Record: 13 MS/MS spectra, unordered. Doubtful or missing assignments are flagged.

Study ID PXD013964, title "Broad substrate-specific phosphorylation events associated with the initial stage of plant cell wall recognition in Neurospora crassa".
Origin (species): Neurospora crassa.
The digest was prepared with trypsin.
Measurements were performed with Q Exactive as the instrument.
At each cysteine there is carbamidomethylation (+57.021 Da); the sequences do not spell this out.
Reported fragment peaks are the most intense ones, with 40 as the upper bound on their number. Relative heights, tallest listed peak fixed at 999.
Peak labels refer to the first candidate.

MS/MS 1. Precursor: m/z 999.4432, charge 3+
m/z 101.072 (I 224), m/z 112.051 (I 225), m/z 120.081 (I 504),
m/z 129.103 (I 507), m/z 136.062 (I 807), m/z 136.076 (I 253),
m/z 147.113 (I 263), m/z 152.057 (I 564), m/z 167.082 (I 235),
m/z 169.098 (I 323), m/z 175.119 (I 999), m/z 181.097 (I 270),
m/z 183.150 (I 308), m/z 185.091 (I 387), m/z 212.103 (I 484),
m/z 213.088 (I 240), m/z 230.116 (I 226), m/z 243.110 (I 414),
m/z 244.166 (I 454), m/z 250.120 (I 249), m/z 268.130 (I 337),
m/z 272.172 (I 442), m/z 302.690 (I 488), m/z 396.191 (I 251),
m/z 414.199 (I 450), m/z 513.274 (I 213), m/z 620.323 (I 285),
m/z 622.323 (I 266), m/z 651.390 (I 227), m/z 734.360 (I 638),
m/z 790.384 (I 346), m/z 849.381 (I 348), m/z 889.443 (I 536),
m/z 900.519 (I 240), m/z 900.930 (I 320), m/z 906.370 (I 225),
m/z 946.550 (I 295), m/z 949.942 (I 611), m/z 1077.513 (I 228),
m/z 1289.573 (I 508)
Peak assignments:
mz,ion
175.12,y1 +R
620.32,y6
734.36,y7 +N
849.38,y8 +D
1077.51,y10 +EV
1289.57,y12 +PD
212.10,b2 +NP
906.37,b8
414.20,internal PSTQ
101.07,imm Q
120.08,imm F
Top hit: NPSS[+79.9663]PETIPSTQVADTPDEVDNGPSGFR as its M+2 isotope - 55%; or NPS[+79.9663]SPETIPSTQVADTPDEVDNGPSGFR as its M+2 isotope - 15%; or NPSSPETIPSTQVADT[+79.9663]PDEVDNGPSGFR as its M+2 isotope - 5%; or NPSSPET[+79.9663]IPSTQVADTPDEVDNGPSGFR as its M+2 isotope - 5%

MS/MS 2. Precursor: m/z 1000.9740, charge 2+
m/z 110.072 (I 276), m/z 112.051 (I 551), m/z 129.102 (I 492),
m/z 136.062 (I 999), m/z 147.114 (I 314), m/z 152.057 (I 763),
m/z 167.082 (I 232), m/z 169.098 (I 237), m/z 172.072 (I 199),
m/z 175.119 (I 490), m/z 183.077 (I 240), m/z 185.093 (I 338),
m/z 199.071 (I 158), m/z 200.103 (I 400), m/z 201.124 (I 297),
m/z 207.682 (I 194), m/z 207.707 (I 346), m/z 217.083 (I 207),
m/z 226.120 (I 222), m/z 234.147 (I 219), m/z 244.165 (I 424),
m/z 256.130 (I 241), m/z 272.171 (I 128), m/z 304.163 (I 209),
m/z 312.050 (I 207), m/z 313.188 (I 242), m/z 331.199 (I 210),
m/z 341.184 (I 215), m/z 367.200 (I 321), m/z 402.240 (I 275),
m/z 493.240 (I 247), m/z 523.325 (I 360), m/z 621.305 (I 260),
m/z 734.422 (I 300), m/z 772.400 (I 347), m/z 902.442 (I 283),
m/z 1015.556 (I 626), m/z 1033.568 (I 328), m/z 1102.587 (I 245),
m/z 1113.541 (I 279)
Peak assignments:
mz,ion
147.11,y1 +K
244.17,y2 +P
621.31,y5 +PIS[+79.9663]
1113.54,y10
201.12,b2 +LS
129.10,y1-H2O
313.19,y3-H3PO4
523.33,y5-H3PO4
734.42,y7-H3PO4
1015.56,y10-H3PO4
1102.59,y11-H3PO4
772.40,y16-H3PO4²⁺
341.18,b4-H2O
200.10,internal GAA
493.24,internal PPSPN
Top hit: LSSANGAAQSPPSPNPIS[+79.9663]PK as its M+1 isotope - 90%
Modifications: phosphorylation on S18 | Theoretical neutral mass: 1998.9412 Da

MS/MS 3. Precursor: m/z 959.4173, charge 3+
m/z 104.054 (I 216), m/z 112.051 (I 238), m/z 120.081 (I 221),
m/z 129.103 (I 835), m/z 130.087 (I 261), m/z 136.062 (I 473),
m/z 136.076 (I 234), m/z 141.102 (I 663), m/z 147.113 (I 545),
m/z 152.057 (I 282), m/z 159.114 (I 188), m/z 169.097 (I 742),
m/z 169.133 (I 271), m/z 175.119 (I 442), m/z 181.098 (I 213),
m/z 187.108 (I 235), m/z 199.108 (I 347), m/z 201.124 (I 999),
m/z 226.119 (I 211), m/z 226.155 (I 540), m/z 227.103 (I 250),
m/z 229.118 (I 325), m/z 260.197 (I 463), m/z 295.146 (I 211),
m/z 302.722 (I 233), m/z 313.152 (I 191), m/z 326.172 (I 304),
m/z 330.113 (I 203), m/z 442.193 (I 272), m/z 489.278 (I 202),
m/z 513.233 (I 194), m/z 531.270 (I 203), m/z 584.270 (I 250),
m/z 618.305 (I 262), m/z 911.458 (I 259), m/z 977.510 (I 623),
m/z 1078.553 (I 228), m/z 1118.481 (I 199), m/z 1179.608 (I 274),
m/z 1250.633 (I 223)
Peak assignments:
mz,ion
147.11,y1 +K
260.20,y2 +I
229.12,b2 +DL
326.17,b3 +P
129.10,y1-H2O
130.09,y1-NH3
201.12,a2
313.15,internal PTN
442.19,internal PTNE
513.23,internal PTNEA
584.27,internal PTNEAA
Top hit: DLPAPTNEAAPKPEIAS[+79.9663]EDEDDDDIK as its M+1 isotope - 55%

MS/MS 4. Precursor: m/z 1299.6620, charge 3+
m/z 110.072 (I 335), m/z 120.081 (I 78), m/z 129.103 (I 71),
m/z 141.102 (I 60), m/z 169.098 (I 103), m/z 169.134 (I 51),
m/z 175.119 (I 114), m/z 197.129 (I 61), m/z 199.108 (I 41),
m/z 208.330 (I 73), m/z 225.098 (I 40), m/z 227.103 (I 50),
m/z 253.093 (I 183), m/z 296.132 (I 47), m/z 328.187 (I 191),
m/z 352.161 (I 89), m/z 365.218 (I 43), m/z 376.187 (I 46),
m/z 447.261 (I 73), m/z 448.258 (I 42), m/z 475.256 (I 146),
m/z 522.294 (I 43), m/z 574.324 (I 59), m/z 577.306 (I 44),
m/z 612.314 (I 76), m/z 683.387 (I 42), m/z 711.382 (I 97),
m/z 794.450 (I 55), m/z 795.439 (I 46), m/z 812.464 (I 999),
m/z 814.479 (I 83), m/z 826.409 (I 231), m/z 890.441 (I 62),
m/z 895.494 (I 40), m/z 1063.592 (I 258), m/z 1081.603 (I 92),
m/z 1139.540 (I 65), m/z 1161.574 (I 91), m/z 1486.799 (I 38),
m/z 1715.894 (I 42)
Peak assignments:
mz,ion
175.12,y1 +R
812.46,y8
1161.57,y11 +PAT[+79.9663]
328.19,b3 +VDL
475.26,b4 +F
574.32,b5 +V
711.38,b6 +H
826.41,b7 +D
1139.54,b10 +PSE
794.45,y8-H2O
795.44,y8-NH3
895.49,y9-H3PO4
448.26,y9-H3PO4²⁺
1063.59,y11-H3PO4
447.26,a4
683.39,a6
141.10,internal PA-CO
169.10,internal PA
169.13,internal PV-CO
197.13,internal PV
199.11,internal PT
225.10,internal SH
227.10,internal EP
253.09,internal HD
352.16,internal VHD
365.22,internal PAPV
376.19,internal DLF
577.31,internal PAISHA
110.07,imm H
120.08,imm F
Top hit: VDLFVHDPSEPAISHAPTPAPVIETIPAT[+79.9663]PPASSVVR as its M+2 isotope - 85%
Modifications: phosphorylation on T29 | Theoretical neutral mass: 3893.9605 Da

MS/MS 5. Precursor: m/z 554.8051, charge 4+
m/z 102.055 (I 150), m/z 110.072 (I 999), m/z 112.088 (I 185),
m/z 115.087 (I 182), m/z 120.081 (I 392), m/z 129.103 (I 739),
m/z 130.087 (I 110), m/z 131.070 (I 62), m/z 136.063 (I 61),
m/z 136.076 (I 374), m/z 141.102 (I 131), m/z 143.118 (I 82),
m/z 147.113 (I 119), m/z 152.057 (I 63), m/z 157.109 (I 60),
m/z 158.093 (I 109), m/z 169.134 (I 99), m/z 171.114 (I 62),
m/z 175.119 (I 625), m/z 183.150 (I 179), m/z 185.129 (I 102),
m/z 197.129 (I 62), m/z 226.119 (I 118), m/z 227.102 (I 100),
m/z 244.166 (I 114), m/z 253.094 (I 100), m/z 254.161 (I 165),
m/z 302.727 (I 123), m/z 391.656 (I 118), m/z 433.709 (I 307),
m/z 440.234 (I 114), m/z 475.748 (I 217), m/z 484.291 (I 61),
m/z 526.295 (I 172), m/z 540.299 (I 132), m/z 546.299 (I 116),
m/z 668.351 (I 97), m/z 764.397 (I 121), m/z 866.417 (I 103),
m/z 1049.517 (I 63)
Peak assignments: -
Top hit: no peptide assigned

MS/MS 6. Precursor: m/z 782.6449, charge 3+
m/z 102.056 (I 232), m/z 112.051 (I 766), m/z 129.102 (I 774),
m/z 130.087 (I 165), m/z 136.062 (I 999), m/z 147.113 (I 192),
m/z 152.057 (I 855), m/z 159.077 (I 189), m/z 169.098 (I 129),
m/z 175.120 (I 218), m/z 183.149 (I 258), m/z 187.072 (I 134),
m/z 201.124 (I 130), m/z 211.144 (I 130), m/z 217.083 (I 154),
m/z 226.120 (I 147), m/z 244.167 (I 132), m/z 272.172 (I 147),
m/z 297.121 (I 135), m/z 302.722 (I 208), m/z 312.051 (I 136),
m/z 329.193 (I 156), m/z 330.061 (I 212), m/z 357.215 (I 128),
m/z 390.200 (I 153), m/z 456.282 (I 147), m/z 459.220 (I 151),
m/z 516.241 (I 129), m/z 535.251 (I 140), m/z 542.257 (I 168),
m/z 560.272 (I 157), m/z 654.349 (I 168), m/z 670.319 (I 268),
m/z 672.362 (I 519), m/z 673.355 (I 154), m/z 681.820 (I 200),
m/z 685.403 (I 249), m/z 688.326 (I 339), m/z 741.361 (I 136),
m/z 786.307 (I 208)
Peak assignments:
mz,ion
147.11,y1 +K
390.20,y4 +GGE
786.31,y8
357.22,b3 +KVE
456.28,b4 +V
672.36,b6 +SE
129.10,y1-H2O
130.09,y1-NH3
459.22,y5-H3PO4
560.27,y6-H3PO4
688.33,y8-H3PO4
211.14,b2-NH3
654.35,b6-H2O
516.24,b9-H2O²⁺
102.06,imm E
Top hit: KVEVSEPLS[+79.9663]GSES[+79.9663]AGATS[+79.9663]GGEK - 30%; or KVEVSEPLSGS[+79.9663]ES[+79.9663]AGATS[+79.9663]GGEK - 25%; or KVEVSEPLS[+79.9663]GS[+79.9663]ESAGATS[+79.9663]GGEK - 20%

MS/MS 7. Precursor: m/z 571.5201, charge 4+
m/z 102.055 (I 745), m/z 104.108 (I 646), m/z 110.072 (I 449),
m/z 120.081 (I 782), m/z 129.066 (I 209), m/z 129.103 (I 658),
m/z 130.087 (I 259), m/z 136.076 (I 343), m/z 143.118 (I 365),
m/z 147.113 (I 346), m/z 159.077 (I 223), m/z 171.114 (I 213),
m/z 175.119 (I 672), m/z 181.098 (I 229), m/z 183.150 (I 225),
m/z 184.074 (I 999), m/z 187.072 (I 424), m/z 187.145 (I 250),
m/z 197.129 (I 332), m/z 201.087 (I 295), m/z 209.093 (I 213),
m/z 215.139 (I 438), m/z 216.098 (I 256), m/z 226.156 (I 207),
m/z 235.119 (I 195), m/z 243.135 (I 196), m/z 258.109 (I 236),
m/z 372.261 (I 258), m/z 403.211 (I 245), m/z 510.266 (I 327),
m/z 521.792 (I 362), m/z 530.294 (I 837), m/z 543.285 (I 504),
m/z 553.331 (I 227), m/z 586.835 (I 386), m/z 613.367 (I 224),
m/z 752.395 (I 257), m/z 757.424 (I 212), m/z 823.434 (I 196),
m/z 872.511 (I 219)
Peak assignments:
mz,ion
147.11,y1 +K
372.26,y3 +PK
243.14,b2 +EI
129.10,y1-H2O
130.09,y1-NH3
613.37,y6-H3PO4
757.42,y8-H3PO4
543.29,y12-H3PO4²⁺
510.27,b4-H2O
752.40,b6-H2O
823.43,b7-H2O
102.06,a1
215.14,a2
216.10,internal ASG
258.11,internal EAG
Top hit: EIERLEAEEAGEASGSAT[+79.9663]PKK as its M+1 isotope - 50%; or EIERLEAEEAGEASGS[+79.9663]ATPKK as its M+1 isotope - 30%; or EIERLEAEEAGEAS[+79.9663]GSATPKK as its M+1 isotope - 10%

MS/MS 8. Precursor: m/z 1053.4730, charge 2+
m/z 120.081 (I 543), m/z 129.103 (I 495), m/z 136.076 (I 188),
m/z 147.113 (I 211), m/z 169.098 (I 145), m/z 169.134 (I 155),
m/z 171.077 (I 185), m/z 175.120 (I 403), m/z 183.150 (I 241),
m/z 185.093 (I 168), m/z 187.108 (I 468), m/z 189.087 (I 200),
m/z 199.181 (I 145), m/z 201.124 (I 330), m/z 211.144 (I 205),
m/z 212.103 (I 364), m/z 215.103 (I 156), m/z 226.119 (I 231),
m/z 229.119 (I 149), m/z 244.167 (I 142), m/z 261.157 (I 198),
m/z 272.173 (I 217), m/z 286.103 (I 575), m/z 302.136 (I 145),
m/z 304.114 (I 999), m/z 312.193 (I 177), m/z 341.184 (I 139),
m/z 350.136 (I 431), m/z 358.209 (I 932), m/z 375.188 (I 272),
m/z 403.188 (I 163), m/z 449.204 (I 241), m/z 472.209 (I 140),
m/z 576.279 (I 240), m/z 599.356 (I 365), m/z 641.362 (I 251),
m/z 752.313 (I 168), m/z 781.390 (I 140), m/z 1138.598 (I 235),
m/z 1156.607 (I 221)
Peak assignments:
mz,ion
147.11,y1 +K
261.16,y2 +N
358.21,y3 +P
576.28,y5 +SM
189.09,b2 +TS
304.11,b3 +D
403.19,b4 +V
752.31,b7 +SFD
129.10,y1-H2O
341.18,y3-NH3
1156.61,y11-H3PO4
171.08,b2-H2O
286.10,b3-H2O
472.21,b5-H2O
375.19,a4
169.10,internal VS-H2O
183.15,internal PL-CO
187.11,internal VS
201.12,internal SI
211.14,internal PL
212.10,internal PN
215.10,internal DV
302.14,internal SDV
350.14,internal SFD
449.20,internal DVSF
120.08,imm F
Top hit: TSDVSFDVPLT[+79.9663]SSISMPNK as its M+1 isotope - 40%; or TSDVSFDVPLTS[+79.9663]SISMPNK as its M+1 isotope - 25%; or TSDVSFDVPLTSS[+79.9663]ISMPNK as its M+1 isotope - 20%

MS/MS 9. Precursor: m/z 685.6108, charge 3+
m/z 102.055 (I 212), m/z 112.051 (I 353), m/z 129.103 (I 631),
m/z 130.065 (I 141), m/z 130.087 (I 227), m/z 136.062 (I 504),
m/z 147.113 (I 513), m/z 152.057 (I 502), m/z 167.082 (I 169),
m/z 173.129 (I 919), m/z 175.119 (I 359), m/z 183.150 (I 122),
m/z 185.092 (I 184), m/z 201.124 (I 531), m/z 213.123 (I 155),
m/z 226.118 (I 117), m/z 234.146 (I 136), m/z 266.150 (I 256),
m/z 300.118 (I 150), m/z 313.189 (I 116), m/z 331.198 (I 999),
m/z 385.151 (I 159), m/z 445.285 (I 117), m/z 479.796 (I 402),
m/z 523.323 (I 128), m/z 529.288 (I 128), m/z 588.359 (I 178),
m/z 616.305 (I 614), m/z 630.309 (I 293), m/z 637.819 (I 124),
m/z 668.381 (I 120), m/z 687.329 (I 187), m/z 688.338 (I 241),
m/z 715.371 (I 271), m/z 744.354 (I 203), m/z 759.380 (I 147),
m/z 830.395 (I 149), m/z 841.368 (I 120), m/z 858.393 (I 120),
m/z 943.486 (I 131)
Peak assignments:
mz,ion
147.11,y1 +K
234.15,y2 +S
331.20,y3 +P
630.31,y6 +PSD
687.33,y7 +G
744.35,y8 +G
858.39,y9 +N
201.12,b2 +SL
129.10,y1-H2O
130.09,y1-NH3
313.19,y3-H2O
841.37,y9-NH3
173.13,a2
300.12,internal PSD
102.06,imm E
Top hit: SLLGGGDS[+79.9663]DDEANGGPSDPSK - 85%
Modifications: phosphorylation on S8 | Theoretical neutral mass: 2053.8114 Da | Specificity: one end was not made by the enzyme

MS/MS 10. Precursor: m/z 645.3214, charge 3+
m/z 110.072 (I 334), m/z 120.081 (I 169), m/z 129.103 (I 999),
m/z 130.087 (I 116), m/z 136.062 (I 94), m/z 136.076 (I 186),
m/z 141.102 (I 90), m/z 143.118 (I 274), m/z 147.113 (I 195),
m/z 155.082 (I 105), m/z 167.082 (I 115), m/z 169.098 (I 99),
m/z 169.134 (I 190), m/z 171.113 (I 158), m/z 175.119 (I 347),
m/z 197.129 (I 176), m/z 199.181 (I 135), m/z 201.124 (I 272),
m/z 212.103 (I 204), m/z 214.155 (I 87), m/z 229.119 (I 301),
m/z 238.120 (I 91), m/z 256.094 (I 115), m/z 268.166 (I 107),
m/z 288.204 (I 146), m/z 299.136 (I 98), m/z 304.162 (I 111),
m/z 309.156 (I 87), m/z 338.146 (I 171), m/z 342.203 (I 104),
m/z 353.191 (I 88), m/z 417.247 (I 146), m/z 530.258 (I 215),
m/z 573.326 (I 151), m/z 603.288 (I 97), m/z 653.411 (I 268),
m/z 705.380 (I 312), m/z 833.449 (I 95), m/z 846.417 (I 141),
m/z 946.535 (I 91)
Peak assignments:
mz,ion
147.11,y1 +K
573.33,y5
129.10,y1-H2O
130.09,y1-NH3
Top hit: KSRPQSSPT[+79.9663]PVDPLSEK as its M+1 isotope - 30%; or KSRPQSS[+79.9663]PTPVDPLSEK as its M+1 isotope - 20%

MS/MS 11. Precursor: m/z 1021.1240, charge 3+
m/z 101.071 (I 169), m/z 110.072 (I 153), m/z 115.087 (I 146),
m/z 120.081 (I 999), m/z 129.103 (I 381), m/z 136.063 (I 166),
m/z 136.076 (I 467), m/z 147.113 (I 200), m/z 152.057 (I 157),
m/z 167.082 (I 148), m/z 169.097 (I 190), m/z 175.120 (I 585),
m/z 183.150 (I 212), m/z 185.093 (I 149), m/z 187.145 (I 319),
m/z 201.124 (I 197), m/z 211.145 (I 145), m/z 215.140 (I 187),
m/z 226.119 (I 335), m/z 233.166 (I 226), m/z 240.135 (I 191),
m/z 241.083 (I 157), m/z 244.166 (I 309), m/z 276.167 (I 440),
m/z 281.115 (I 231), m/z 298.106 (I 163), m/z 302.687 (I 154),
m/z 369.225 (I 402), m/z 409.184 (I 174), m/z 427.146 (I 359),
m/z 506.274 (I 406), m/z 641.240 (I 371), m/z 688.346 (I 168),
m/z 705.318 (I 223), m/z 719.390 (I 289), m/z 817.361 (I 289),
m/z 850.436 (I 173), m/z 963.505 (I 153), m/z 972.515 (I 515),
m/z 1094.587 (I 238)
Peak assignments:
mz,ion
175.12,y1 +R
276.17,y2 +T
185.09,b2 +PS
167.08,b2-H2O
120.08,imm F
Top hit: PST[+79.9663]SSRAEETPAPFTSPSETRSSTVDTR - 25%; or TISTPLSASNGLDYASQLS[+79.9663]PSADGADADTR - 15%; or TIST[+79.9663]PLSASNGLDYASQLSPSADGADADTR - 5%

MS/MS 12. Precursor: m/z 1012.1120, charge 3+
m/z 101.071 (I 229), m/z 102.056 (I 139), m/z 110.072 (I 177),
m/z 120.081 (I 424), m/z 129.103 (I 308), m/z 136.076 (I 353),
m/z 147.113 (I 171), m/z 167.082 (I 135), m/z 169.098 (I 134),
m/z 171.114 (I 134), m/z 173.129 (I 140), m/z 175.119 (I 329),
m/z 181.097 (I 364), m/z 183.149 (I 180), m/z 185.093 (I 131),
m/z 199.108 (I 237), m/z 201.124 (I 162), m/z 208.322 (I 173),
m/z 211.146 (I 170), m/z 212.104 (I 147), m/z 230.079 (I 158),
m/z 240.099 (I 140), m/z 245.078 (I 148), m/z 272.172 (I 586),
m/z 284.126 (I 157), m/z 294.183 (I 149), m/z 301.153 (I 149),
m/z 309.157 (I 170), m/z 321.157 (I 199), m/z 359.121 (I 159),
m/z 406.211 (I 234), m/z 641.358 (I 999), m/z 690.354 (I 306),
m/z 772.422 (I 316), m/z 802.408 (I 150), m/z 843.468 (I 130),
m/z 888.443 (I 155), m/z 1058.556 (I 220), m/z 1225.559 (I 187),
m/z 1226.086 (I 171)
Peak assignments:
mz,ion
147.11,y1 +K
772.42,y8
843.47,y9 +A
1058.56,y11 +TN
129.10,y1-H2O
102.06,imm E
Top hit: DDDSDSM[+15.9949]TSSSVELPT[+79.9663]IVTNAPEAASGLK as its M+1 isotope - 10%; or DDDS[+79.9663]DSM[+15.9949]TSSSVELPTIVTNAPEAASGLK as its M+1 isotope - 10%; or DDDSDS[+79.9663]M[+15.9949]TSSSVELPTIVTNAPEAASGLK as its M+1 isotope - 5%

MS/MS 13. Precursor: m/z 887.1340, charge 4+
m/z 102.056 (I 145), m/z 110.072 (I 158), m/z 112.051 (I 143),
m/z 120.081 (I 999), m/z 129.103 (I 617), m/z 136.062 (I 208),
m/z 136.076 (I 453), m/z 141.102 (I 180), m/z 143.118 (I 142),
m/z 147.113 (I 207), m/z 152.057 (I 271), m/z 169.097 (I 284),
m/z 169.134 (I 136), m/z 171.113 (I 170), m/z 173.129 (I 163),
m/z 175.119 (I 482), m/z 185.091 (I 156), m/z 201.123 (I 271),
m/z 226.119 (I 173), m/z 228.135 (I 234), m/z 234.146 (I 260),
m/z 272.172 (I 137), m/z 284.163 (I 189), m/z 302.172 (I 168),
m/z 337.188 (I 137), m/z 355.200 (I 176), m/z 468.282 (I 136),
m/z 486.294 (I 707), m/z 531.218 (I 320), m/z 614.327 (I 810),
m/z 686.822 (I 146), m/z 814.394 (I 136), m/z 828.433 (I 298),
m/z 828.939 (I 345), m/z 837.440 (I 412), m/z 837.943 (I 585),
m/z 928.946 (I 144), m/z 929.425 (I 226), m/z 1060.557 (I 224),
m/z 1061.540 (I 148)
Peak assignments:
mz,ion
147.11,y1 +K
234.15,y2 +S
814.39,y15²⁺
531.22,b5
129.10,y1-H2O
928.95,y17-NH3²⁺
110.07,imm H
120.08,imm F
Top hit: DSDGRPSS[+79.9663]SNNNTSNGFVANINHQSSSNNNISK as its M+2 isotope - 10%; or DSDGRPSSSNNNTS[+79.9663]NGFVANINHQSSSNNNISK as its M+2 isotope - 10%; or DSDGRPS[+79.9663]SSNNNTSNGFVANINHQSSSNNNISK as its M+2 isotope - 10%; or DSDGRPSSS[+79.9663]NNNTSNGFVANINHQSSSNNNISK as its M+2 isotope - 10%